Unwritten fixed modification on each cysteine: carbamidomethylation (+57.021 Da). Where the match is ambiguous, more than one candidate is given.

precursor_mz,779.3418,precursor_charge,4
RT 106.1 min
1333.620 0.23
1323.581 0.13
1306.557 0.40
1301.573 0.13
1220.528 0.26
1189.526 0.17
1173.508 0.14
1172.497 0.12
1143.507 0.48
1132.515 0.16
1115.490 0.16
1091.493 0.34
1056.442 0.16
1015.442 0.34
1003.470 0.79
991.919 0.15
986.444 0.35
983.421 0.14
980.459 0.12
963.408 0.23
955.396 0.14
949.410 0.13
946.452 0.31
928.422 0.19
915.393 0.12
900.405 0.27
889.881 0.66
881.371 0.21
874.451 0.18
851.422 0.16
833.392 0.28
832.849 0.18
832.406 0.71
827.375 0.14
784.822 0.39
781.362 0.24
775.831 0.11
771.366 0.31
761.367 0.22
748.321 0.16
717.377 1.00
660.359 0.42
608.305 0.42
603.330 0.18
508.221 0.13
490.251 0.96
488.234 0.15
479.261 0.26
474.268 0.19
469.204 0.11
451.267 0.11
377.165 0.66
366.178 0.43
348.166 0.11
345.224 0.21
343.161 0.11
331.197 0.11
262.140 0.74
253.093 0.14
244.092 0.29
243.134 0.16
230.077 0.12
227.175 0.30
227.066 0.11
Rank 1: IN(+0.98)HLEYEDQYKDDNFGEGNDGGILDDK
Certainty: 0.99
PTMs: deamidation on N2
Calculated mass: 3113.3374 Da
Share of listed intensity explained: 74%
Bonds covered: 21 of 26
Precursor neutral mass: 3113.338 Da
Peak identities:
1333.620 0.23 unknown
1323.581 0.13 unknown
1306.557 0.40 b(10)
1301.573 0.13 unknown
1220.528 0.26 unknown
1189.526 0.17 y(12)
1173.508 0.14 unknown
1172.497 0.12 y(21)++
1143.507 0.48 b(9)
1132.515 0.16 y(11)
1115.490 0.16 y(11)-NH3
1091.493 0.34 unknown
1056.442 0.16 b(17)++
1015.442 0.34 b(8)
1003.470 0.79 y(10)
991.919 0.15 b(16)++
986.444 0.35 y(18)++
983.421 0.14 b(16)-NH3++
980.459 0.12 unknown
963.408 0.23 b(15)++
955.396 0.14 unknown
949.410 0.13 unknown
946.452 0.31 y(9)
928.422 0.19 y(9)-H2O
915.393 0.12 unknown
900.405 0.27 b(7)
889.881 0.66 b(14)++
881.371 0.21 b(14)-NH3++
874.451 0.18 unknown
851.422 0.16 unknown
833.392 0.28 unknown
832.849 0.18 b(13)++
832.406 0.71 y(8)
827.375 0.14 unknown
784.822 0.39 unknown
781.362 0.24 unknown
775.831 0.11 unknown
771.366 0.31 b(6)
761.367 0.22 unknown
748.321 0.16 unknown
717.377 1.00 y(7)
660.359 0.42 y(6)
608.305 0.42 b(5)
603.330 0.18 y(5)
508.221 0.13 b(8)++
490.251 0.96 y(4)
488.234 0.15 unknown
479.261 0.26 b(4)
474.268 0.19 unknown
469.204 0.11 unknown
451.267 0.11 a(4)
377.165 0.66 y(3)
366.178 0.43 b(3)
348.166 0.11 b(3)-H2O
345.224 0.21 unknown
343.161 0.11 int(DGGI)
331.197 0.11 unknown
262.140 0.74 y(2)
253.093 0.14 int(N(+0.98)H)
244.092 0.29 int(DQ)
243.134 0.16 int(LE)
230.077 0.12 int(DN)
227.175 0.30 int(IL)
227.066 0.11 unknown

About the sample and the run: The sample derives from Homo sapiens. The sample: material: peripheral blood mononuclear cell nuclear extract; treatment: none (nuclear proteome); extract: nuclear extract, FASP digest; method: label-free, SAX fractionation; fraction: SAX pH 3. enzyme=trypsin. The technique used to fragment the peptides was HCD.